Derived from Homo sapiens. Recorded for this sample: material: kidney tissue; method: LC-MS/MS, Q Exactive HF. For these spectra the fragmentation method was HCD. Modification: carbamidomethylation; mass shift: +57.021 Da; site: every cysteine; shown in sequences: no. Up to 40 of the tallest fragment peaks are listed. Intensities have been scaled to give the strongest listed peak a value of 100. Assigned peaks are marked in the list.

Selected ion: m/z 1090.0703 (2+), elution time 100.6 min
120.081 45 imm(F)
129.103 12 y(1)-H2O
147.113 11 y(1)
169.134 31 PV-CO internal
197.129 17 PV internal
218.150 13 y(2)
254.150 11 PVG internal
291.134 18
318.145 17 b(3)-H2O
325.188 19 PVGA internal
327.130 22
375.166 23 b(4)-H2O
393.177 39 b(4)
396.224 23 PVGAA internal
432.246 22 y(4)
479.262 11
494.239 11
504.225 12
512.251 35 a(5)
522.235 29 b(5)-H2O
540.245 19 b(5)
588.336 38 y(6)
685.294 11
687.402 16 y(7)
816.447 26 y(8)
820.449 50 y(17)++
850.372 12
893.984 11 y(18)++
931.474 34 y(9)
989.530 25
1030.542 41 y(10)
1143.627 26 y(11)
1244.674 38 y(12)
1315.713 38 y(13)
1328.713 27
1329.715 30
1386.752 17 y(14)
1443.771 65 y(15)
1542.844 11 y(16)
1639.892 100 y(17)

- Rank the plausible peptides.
  TSFGFPVGAATLVDEVGVDVAK, probability 0.99

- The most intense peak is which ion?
  m/z: 1639.892 | Ion: y(17) | Description: the last 17 residues (PVGAATLVDEVGVDVAK), charge 1+

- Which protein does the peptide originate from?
  Trifunctional enzyme subunit alpha, mitochondrial (HADHA, P40939), residues 576 to 597.